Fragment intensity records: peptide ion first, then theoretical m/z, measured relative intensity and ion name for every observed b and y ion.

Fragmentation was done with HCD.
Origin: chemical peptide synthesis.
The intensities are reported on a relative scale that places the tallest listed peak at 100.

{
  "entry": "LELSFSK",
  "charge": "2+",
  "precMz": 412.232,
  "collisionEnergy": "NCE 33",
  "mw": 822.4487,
  "data": [[147.1128, 31, "y1"], [234.1448, 100, "y2"], [234.6263, 1, "y4++"], [243.1339, 51, "b2"], [356.2180, 1, "b3"], [381.2133, 51, "y3"], [443.2500, 1, "b4"], [468.2453, 65, "y4"], [581.3293, 69, "y5"], [710.3719, 42, "y6"]]
}

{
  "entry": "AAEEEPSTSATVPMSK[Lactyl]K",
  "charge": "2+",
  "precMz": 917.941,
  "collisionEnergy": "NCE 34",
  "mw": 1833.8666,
  "data": [[143.0815, 17, "b2"], [147.1128, 6, "y1"], [272.1241, 15, "b3"], [347.2289, 9, "y2"], [401.1667, 11, "b4"], [434.2609, 14, "y3"], [530.2093, 5, "b5"], [565.3014, 3, "y4"], [653.3396, 6, "y12++"], [662.3542, 100, "y5"], [761.4226, 8, "y6"], [862.4703, 9, "y7"], [933.5074, 4, "y8"], [1020.5394, 10, "y9"], [1121.5870, 5, "y10"], [1173.5270, 12, "b12"], [1208.6191, 4, "y11"], [1305.6719, 34, "y12"], [1401.6202, 6, "b14"]]
}

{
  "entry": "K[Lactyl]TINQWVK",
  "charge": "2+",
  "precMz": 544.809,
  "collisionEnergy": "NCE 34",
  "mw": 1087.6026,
  "data": [[147.1128, 49, "y1"], [246.1812, 25, "y2"], [302.1711, 43, "b2"], [329.1819, 4, "b5++"], [415.2551, 9, "b3"], [432.2605, 37, "y3"], [529.2980, 7, "b4"], [560.3191, 14, "y4"], [657.3566, 18, "b5"], [674.3621, 54, "y5"], [787.4461, 100, "y6"], [843.4359, 3, "b6"], [888.4938, 84, "y7"]]
}

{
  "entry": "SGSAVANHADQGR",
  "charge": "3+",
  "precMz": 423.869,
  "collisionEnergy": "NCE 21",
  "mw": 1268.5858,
  "data": [[145.0608, 28, "b2"], [175.1190, 4, "y1"], [232.0928, 13, "b3"], [303.1299, 6, "b4"], [342.1646, 5, "y6++"], [360.1990, 8, "y3"], [399.1861, 12, "y7++"], [402.1983, 7, "b5"], [434.7047, 65, "y8++"], [475.2259, 8, "y4"], [484.2389, 100, "y9++"], [519.7574, 65, "y10++"], [546.2631, 11, "y5"], [563.2734, 90, "y11++"], [591.7842, 41, "y12++"], [683.3220, 3, "y6"], [797.3649, 4, "y7"], [868.4020, 2, "y8"]]
}

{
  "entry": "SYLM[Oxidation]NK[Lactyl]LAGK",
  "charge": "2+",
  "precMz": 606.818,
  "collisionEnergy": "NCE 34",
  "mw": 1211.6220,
  "data": [[147.1128, 63, "y1"], [204.1343, 74, "y2"], [251.1026, 100, "b2"], [275.1714, 62, "y3"], [364.1867, 20, "b3"], [388.2554, 34, "y4"], [425.2286, 7, "y7++"], [481.7706, 17, "y8++"], [511.2221, 8, "b4"], [588.3715, 18, "y5"], [702.4145, 74, "y6"], [849.4499, 73, "y7"], [962.5339, 67, "y8"]]
}

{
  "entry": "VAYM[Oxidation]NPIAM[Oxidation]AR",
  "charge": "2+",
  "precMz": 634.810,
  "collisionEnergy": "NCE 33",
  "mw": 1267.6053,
  "data": [[171.1128, 15, "b2"], [175.1190, 33, "y1"], [246.1561, 9, "y2"], [334.1761, 21, "b3"], [337.6863, 7, "y6++"], [393.1915, 8, "y3"], [394.7078, 2, "y7++"], [464.2286, 20, "y4"], [468.2255, 4, "y8++"], [481.2115, 8, "b4"], [549.7571, 6, "y9++"], [577.3126, 11, "y5"], [674.3654, 100, "y6"], [788.4083, 57, "y7"], [935.4437, 14, "y8"], [1098.5071, 9, "y9"], [1169.5442, 3, "y10"]]
}

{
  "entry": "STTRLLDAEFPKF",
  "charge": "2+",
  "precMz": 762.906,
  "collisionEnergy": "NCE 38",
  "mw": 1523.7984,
  "data": [[166.0863, 5, "y1"], [189.0870, 3, "b2"], [294.1812, 33, "y2"], [391.2340, 38, "y3"], [394.2191, 2, "b7++"], [429.7376, 2, "b8++"], [446.2358, 9, "b4"], [538.3024, 5, "y4"], [559.3198, 3, "b5"], [672.4039, 7, "b6"], [738.3821, 2, "y6"], [787.4308, 65, "b7"], [858.4680, 19, "b8"], [987.5106, 100, "b9"], [1134.5790, 32, "b10"]]
}

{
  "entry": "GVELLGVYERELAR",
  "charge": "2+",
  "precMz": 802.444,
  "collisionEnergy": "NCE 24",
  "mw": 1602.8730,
  "data": [[157.0972, 5, "b2"], [175.1190, 63, "y1"], [246.1561, 9, "y2"], [286.1397, 13, "b3"], [359.2401, 53, "y3"], [399.2238, 29, "b4"], [512.3079, 31, "b5"], [546.7935, 11, "y9++"], [644.3839, 62, "y5"], [659.8775, 100, "y11++"], [668.3978, 28, "b7"], [773.9330, 39, "y13++"], [960.5037, 25, "b9"], [1092.5796, 29, "y9"], [1245.6473, 32, "b11"], [1429.7686, 31, "b13"]]
}

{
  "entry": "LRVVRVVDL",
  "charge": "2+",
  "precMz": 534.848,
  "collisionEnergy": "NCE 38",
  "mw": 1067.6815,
  "data": [[132.1019, 4, "y1"], [247.1288, 7, "y2"], [270.1924, 4, "b2"], [312.7188, 11, "b5++"], [362.2531, 3, "b6++"], [369.2609, 1, "b3"], [411.7873, 8, "b7++"], [468.3293, 3, "b4"], [469.3007, 35, "b8++"], [478.3060, 100, "y8++"], [601.3668, 2, "y5"], [700.4352, 5, "y6"], [799.5036, 14, "y7"]]
}

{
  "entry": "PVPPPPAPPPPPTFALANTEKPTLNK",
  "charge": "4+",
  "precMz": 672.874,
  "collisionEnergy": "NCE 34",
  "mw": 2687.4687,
  "data": [[147.1128, 13, "y1"], [197.1284, 18, "b2"], [261.1557, 20, "y2"], [294.1812, 7, "b3"], [350.7213, 1, "y6++"], [374.2398, 6, "y3"], [391.2340, 27, "b4"], [465.7664, 2, "y8++"], [475.2875, 3, "y4"], [488.2867, 25, "b5"], [522.7878, 4, "y9++"], [558.3064, 9, "y10++"], [572.3402, 55, "y5"], [581.3210, 14, "y16+++"], [613.6719, 23, "y17+++"], [614.8484, 4, "y11++"], [646.0228, 26, "y18+++"], [650.3670, 2, "y12++"], [656.3766, 67, "b7"], [678.3737, 14, "y19+++"], [700.4352, 16, "y6"], [723.9012, 3, "y13++"], [753.4294, 4, "b8"], [774.4250, 2, "y14++"], [822.9514, 25, "y15++"], [850.4822, 2, "b9"], [864.4792, 3, "y25+++"], [871.4778, 100, "y16++"], [920.0042, 83, "y17++"], [930.5255, 13, "y8"], [968.5306, 49, "y18++"], [1017.0569, 11, "y19++"], [1044.5684, 18, "y9"], [1115.6055, 25, "y10"], [1228.6896, 7, "y11"], [1299.7267, 9, "y12"], [1446.7952, 3, "y13"], [1547.8428, 3, "y14"], [1644.8955, 9, "y15"], [1644.9148, 9, "b17"], [1741.9484, 7, "y16"], [1839.0011, 2, "y17"]]
}

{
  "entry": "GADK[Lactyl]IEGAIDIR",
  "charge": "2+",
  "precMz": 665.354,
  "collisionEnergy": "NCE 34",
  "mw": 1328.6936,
  "data": [[129.0659, 8, "b2"], [175.1190, 52, "y1"], [244.0928, 8, "b3"], [288.2030, 92, "y2"], [403.2299, 10, "y3"], [444.2089, 25, "b4"], [516.3140, 4, "y4"], [557.2930, 5, "b5"], [587.3511, 4, "y5"], [644.3726, 47, "y6"], [686.3356, 1, "b6"], [773.4152, 100, "y7"], [886.4993, 63, "y8"], [1086.6154, 48, "y9"], [1201.6423, 4, "y10"]]
}